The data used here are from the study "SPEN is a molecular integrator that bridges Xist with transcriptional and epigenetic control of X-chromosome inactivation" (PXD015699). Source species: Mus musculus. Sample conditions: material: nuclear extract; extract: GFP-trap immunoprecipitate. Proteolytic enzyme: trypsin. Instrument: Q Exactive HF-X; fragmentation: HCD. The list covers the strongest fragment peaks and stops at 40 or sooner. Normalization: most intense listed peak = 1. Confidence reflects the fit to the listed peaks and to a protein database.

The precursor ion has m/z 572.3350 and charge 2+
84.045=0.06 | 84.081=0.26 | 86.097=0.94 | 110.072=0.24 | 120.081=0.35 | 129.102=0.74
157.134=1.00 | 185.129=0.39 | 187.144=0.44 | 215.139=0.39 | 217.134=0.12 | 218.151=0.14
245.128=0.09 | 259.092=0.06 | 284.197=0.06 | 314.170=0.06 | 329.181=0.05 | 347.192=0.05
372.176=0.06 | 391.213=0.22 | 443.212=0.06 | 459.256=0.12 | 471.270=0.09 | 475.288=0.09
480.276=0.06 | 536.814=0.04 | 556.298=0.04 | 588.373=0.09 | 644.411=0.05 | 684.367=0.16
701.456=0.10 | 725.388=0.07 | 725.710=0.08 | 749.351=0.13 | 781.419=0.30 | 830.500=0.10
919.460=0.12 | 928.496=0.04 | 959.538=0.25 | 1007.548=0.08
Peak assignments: 157.134 -> a2, 86.097 -> L/I immonium, 129.102 -> y1-H2O, 185.129 -> b2, 84.081 -> K-NH3 immonium, 959.538 -> y8, 218.151 -> y2, 830.500 -> y7, 701.456 -> y6, 471.270 -> y8-H2O(2+), 475.288 -> y4, 588.373 -> y5, 372.176 -> internal IEE, 480.276 -> y8(2+), 259.092 -> internal EE, 84.045 -> E-H2O immonium, 443.212 -> b4, 314.170 -> b3, 347.192 -> y3, 329.181 -> y3-H2O, 556.298 -> b5, 536.814 -> y9(2+)
Rank 1: AIEELLKEAK - firm
Modifications: none
Chemical formula: C51H90N12O17
Theoretical neutral mass: 1142.6547 Da
Precursor mass error: +0.7 ppm
Bond coverage: 8 of 9
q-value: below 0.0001
From protein: Polymerase (RNA) I polypeptide D (Polr1d, Q9D1M1)
Protein positions: 11-20
Protein's organism: Mus musculus
Neutral mass: 1142.655 Da
Order taken from the database: A9-K10
Another precursor seems to contribute: TLFPPQPQSK, 2+, precursor 571.81. Ions: 215.139 -> b2, 459.256 -> y4, 684.367 -> b6, 781.419 -> b7, 928.496 -> y8